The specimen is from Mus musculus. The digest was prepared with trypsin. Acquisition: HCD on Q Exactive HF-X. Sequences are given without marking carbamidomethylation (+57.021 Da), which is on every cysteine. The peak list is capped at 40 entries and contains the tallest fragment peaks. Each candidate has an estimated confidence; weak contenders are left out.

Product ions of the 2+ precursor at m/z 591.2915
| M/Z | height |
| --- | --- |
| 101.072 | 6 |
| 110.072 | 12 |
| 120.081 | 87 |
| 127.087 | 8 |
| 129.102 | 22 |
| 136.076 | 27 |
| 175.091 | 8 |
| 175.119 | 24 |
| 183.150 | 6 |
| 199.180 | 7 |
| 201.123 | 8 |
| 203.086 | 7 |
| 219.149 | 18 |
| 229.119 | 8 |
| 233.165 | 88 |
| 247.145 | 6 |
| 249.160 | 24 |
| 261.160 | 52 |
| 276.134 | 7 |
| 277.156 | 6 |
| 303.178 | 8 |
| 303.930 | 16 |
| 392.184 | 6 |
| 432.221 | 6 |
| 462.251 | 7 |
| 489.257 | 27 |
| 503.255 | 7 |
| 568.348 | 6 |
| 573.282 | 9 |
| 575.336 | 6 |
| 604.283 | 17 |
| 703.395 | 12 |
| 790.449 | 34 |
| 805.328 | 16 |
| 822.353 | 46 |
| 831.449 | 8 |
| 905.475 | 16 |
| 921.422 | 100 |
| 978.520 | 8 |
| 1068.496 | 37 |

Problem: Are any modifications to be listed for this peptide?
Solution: Yes, it is modified: dioxidation on W4.

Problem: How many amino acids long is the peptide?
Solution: Residue count: 8.

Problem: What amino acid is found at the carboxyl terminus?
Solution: R = arginine.

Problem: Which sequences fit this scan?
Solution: IFVW(+31.99)DWQR
Assignment confidence: fairly confident, 90%

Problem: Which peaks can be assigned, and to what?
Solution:
immonium Q: 101.072
immonium F: 120.081
y1: 175.119
internal-FV-CO: 219.149
a2: 233.165
internal-FV: 247.145
b2: 261.160
y2: 303.178
y3: 489.257
y4: 604.283
y5-NH3: 805.328
y5: 822.353
y6: 921.422
y7: 1068.496

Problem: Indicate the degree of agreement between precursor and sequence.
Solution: The expected m/z is 591.2905, making the error +1.6 ppm.

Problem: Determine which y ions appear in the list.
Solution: y1, y2, y3, y4, y5, y6 and y7.

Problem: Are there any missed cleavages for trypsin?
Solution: Zero missed sites.

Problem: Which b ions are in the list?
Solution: b2.